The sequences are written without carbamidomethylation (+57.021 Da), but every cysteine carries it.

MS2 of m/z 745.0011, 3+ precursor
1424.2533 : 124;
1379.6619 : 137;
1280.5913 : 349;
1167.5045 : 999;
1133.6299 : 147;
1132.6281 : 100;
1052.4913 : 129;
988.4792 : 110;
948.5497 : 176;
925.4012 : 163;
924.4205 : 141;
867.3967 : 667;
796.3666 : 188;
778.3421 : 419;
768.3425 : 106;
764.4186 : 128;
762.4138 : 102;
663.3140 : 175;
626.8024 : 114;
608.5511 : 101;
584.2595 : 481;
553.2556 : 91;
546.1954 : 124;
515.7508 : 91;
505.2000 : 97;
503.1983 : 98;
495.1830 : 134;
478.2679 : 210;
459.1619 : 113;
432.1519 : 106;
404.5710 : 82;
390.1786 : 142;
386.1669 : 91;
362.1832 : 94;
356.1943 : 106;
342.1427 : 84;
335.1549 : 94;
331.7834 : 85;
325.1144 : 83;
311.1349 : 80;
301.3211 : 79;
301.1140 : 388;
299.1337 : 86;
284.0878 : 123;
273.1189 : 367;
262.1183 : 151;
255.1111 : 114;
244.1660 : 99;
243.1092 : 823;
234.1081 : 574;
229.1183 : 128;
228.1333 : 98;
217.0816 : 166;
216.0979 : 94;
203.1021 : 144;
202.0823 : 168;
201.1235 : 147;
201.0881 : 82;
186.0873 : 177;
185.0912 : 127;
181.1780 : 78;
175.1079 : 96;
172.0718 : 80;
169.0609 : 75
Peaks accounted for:
y(2) +TN: 234.11
y(3) +T: 335.15
y(4) +C: 495.18
b(3) +GAN: 243.11
b(4) +F: 390.18
b(5) +D: 505.20
b(7) +KY: 796.37
b(8) +A: 867.40
b(9) +G: 924.42
b(10) +Q: 1052.49
b(11) +D: 1167.50
b(11)^2: 584.26
b(12) +I: 1280.59
b(13) +V: 1379.66
y(2)-H2O: 216.10
y(2)-NH3: 217.08
b(7)-H2O: 778.34
a(4): 362.18
int. TT-CO: 175.11
int. TT-H2O: 185.09
int. AN: 186.09
int. DI-CO: 201.12
int. SN: 202.08
int. TT: 203.10
int. DI: 229.12
int. SNA-H2O: 255.11
int. NF: 262.12
int. SNA: 273.12
int. GQD: 301.11
Matches: {"GANFDKYAGQDIVSNASCTTN": 0.99}
PTMs: only the fixed ones
Monoisotopic mass: 2231.9753 Da
Error: +2.7 ppm
Explained intensity: 67%
Protein: Glyceraldehyde-3-phosphate dehydrogenase A (gapA, P0A9B4)
Neutral mass: 2231.981 Da
Order taken from the database: G1-N3, K6-Y7, S14-S17, T20-N21

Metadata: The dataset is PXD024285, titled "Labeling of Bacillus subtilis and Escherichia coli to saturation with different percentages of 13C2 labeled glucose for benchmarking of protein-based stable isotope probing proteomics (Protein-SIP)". The study covers Escherichia coli and Bacillus subtilis subsp. subtilis 6051-HGW. Recorded for this sample: strain: K12; material: cells; medium: M9 minimal medium with glucose; treatment: glucose-2-13C labeling; dose: 0% 13C2 glucose (natural abundance). Protease used: trypsin. The peptide ions were fragmented by HCD; the mass spectrometer was Q Exactive Plus.